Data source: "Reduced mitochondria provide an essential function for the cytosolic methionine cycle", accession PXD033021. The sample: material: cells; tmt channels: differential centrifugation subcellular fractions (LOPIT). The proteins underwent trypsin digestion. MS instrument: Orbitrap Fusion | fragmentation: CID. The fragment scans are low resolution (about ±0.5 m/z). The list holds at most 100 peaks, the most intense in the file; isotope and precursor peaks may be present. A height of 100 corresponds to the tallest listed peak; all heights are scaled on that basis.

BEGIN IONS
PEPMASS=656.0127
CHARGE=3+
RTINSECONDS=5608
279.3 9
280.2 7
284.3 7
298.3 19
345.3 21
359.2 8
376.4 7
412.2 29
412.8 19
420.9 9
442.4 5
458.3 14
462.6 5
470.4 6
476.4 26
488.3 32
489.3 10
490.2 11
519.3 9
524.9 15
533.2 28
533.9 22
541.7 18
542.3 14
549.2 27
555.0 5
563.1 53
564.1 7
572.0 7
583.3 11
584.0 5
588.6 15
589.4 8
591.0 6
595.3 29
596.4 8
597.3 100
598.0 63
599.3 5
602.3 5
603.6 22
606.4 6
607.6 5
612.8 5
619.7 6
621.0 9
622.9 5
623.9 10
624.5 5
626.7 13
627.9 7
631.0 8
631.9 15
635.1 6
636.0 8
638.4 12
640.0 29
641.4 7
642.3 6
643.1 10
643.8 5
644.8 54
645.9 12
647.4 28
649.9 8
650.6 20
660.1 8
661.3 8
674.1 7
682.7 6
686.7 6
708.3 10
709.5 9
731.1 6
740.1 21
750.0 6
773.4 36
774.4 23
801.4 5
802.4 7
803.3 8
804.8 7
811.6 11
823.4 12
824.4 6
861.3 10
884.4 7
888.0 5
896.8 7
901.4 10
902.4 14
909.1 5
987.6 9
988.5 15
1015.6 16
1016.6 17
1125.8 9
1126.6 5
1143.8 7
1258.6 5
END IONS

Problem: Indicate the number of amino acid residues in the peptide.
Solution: It has 15 residues.

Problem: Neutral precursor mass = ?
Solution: 1965.016 Da, calculated as (m/z − 1.00728) × 3.

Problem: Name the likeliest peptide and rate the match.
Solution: (+229.16)-DLHLDQNQIGDELAR [99%]

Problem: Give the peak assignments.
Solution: b3++ (298.3), b1+ (345.3), b5++ (412.2), b2+ (458.3), b6++ (476.4), y4+ (488.3), y4+ isotope (489.3), b7++ (533.2), b8-H2O++ (588.6), b3+ (595.3), b3+ isotope (596.4), b8++ (597.3), y11-H2O++ (621.0), b9-H2O++ (644.8), b11++ (740.1), y7+ (773.4), y7+ isotope (774.4), y14++ (811.6), b5+ (823.4), b5+ isotope (824.4), b13++ (861.3), y8+ (901.4), y9+ (1015.6), y11+ (1258.6)

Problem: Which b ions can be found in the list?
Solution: b1, b2, b3, b5, b6, b7, b8, b11 and b13.